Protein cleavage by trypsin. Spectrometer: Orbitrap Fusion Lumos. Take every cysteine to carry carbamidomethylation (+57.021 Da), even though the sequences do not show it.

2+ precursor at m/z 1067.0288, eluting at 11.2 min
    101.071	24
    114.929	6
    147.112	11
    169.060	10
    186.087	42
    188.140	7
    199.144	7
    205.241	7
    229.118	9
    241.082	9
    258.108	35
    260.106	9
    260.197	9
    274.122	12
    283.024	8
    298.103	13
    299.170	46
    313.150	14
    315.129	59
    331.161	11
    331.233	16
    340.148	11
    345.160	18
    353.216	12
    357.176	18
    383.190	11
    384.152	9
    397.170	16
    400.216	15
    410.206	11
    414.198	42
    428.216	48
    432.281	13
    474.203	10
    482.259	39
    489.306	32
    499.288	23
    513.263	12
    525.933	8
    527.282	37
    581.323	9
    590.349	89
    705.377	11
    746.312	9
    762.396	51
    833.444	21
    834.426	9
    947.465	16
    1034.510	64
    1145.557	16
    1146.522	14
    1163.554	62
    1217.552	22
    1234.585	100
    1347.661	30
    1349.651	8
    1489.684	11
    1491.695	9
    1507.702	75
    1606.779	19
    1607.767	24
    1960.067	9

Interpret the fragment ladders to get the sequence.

Precursor m/z = 1067.0288, charge = 2+, neutral mass = 2132.043 Da.

y series, read from the C-terminus, beginning at water plus a proton (19.018):
y1 147.112: +128.094 = K
y2 260.197: +113.085 = L/I
y3 331.233: +71.036 = A
y4 432.281: +101.048 = T
y5 489.306: +57.025 = G
y6 590.349: +101.043 = T
y7 705.377: +115.028 = D
y8 762.396: +57.019 = G
y9 833.444: +71.048 = A
y11 1034.510: +201.066 = a gap (could be N + S, in either order)
y12 1163.554: +129.044 = E
y13 1234.585: +71.031 = A
y14 1347.661: +113.076 = L/I
y15 1507.702: +160.041 = C(+57.02)
y16 1606.779: +99.077 = V
What remains between the final y ion and the whole peptide (MH+)? 526.27 = a stretch of undetermined residues

b ions read from the N-terminal end; the starting point is a proton (1.007):
b 299.170: +298.163 = a stretch of undetermined residues
b 428.216: +129.046 = E
b 527.282: +99.066 = V

Reading, N- to C-terminus: [298.163]EVVCLAE[201.066]AGDTGTALK (unresolved stretches are given as masses). Leu and Ile weigh the same, so both are written L.

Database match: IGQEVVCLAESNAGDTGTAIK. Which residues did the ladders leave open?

Gap 298.163 -> IGQ (298.164)
Gap 201.066 -> SN (201.075)
Peptide mass: 2132.042 Da (calculated).

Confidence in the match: 0.99
Explained peaks: imm(Q) 101.071, y1 147.112, internal GQ 186.087, internal VV 199.144, internal EV 229.118, internal QE 258.108, internal VC 260.106, y2 260.197, internal CL 274.122, b3 299.170, internal GQE 315.129, internal TGTA 331.161, y3 331.233, internal CLA 345.160, internal QEV 357.176, a4 400.216, b4-H2O 410.206, internal GQEV 414.198, b4 428.216, y4 432.281, internal CLAE 474.203, y5 489.306, a5 499.288, b5 527.282, y6 590.349, y7 705.377, y8 762.396, y9 833.444, y10 947.465, y11 1034.510, y12-H2O 1145.557, y12-NH3 1146.522, y12 1163.554, y13-NH3 1217.552, y13 1234.585, y14 1347.661, y15-H2O 1489.684, y15 1507.702, y16 1606.779